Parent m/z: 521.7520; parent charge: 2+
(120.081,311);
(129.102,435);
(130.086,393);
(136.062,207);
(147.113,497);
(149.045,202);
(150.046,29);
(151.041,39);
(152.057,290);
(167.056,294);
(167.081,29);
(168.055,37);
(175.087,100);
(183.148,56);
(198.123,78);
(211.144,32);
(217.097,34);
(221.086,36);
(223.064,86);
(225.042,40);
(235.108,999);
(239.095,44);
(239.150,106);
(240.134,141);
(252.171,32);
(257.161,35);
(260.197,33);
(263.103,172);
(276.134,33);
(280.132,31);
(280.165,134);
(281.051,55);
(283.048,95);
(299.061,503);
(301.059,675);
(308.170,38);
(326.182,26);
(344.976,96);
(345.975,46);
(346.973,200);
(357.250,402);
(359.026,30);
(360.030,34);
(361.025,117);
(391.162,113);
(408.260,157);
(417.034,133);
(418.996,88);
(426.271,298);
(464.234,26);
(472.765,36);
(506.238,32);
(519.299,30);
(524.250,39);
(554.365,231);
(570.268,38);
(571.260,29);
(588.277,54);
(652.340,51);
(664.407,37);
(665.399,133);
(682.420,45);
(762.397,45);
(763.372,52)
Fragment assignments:
- 147.113: y1
- 260.197: y2
- 357.250: y3
- 524.250: y4
- 652.340: y5
- 464.234: y7^2+
- 263.103: b2
- 391.162: b3
- 129.102: y1-H2O
- 130.086: y1-NH3
- 426.271: y4-H3PO4
- 506.238: y4-H2O
- 554.365: y5-H3PO4
- 682.420: y6-H3PO4
- 762.397: y6-H2O
- 763.372: y6-NH3
- 588.277: b5-H3PO4
- 235.108: a2
- 472.765: parent-H3PO4^2+
- 183.148: internal-PI-CO
- 211.144: internal-PI
- 257.161: internal-QK
- 276.134: internal-FQ
- 120.081: imm(F)
Proposed peptide: DFQKS[Phospho]PIK
Certainty: 99%
Formula: C44H72N11O16P
Calculated monoisotopic mass: 1041.4896 Da
Mass error: -0.2 ppm
Share of listed intensity explained: 49%
Protein's organism: Mus musculus

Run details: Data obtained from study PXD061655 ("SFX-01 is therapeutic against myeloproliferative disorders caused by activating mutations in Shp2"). The sample analysed here came from Mus musculus. The study tests whether the sulforaphane complex SFX-01 inhibits hyperactive Shp2 in a Ptpn11 D61G mouse model of Noonan syndrome. For phosphoproteomics, CD11b+ myeloid bone marrow cells from wild-type or Ptpn11 D61G heterozygous mice were treated with PBS or 10 µM SFX-01 for 2 h, and their phosphopeptides were profiled. Sample details: material: CD11b+ myeloid bone marrow cells; genotype: Ptpn11 D61G heterozygous; time: 2 h; medium: serum-free medium; extract: TiO2-enriched phosphopeptides. For digestion, trypsin was used. Spectrometer: Q Exactive.